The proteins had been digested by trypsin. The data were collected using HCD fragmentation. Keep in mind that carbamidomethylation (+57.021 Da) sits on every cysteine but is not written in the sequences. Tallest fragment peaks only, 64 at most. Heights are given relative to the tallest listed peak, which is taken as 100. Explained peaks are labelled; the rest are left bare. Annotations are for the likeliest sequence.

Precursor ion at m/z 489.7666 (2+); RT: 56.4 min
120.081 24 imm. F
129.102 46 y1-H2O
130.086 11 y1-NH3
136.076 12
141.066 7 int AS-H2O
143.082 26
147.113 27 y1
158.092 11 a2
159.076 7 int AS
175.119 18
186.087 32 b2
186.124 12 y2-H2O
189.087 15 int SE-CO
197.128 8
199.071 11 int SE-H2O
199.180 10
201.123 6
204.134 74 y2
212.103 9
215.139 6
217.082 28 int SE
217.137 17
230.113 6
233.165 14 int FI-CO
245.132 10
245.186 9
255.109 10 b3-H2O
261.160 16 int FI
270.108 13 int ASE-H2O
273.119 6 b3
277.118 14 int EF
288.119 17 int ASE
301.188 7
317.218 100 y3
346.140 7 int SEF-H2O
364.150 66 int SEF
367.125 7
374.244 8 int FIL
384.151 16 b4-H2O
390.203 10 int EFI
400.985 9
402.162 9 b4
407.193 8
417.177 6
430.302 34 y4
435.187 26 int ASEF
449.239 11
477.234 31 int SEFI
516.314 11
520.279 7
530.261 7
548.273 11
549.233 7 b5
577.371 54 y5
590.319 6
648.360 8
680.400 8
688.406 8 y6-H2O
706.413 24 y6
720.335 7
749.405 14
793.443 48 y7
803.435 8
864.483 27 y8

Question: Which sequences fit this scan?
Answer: [Carbamyl]-AASEFILGK
Chance of being right: 99%

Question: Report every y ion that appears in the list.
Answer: y1, y2, y3, y4, y5, y6, y7 and y8.

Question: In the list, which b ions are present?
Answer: b2, b3, b4 and b5.